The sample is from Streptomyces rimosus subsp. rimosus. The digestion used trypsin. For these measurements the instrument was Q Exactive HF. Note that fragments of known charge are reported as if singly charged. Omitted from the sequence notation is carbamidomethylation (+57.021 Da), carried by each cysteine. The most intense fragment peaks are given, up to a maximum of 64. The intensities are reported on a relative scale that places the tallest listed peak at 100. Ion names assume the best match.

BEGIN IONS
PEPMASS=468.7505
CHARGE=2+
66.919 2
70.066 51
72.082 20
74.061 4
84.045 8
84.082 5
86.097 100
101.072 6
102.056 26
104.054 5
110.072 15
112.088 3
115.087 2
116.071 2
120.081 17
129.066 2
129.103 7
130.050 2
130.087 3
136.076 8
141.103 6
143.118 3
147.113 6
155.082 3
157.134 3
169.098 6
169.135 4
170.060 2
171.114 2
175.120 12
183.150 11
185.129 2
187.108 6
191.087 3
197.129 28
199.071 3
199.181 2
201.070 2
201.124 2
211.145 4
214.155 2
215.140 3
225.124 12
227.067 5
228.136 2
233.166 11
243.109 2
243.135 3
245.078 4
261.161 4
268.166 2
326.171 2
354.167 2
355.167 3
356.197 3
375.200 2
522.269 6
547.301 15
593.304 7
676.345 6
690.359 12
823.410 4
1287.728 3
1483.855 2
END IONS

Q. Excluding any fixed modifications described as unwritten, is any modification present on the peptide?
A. None to report.

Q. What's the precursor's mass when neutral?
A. A neutral mass of 935.486 Da follows from (m/z − 1.00728) × 2.

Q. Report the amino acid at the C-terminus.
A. Arginine (R).

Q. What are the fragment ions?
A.
mz,ion
175.120,y1 +R
547.301,y4 +PFQ
676.345,y5 +E
823.410,y6 +F
261.161,b2 +IF
233.166,a2
70.066,P immonium
84.045,E-H2O immonium
86.097,L/I immonium
101.072,Q immonium
102.056,E immonium
112.088,R-NH3 immonium
120.081,F immonium

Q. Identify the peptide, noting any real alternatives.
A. IFEPFQR (confidence 90%)

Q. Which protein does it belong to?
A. histidine kinase (kdpD2, A0ABY3YWL3), residues 786 to 792.

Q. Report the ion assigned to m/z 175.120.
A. Peak m/z 175.120 -> y1: the last residue (R), charge 1+.

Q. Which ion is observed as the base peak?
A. The ion observed at m/z 86.097 is L/I immonium. It represents the immonium ion of leucine or isoleucine.

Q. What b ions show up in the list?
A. b2.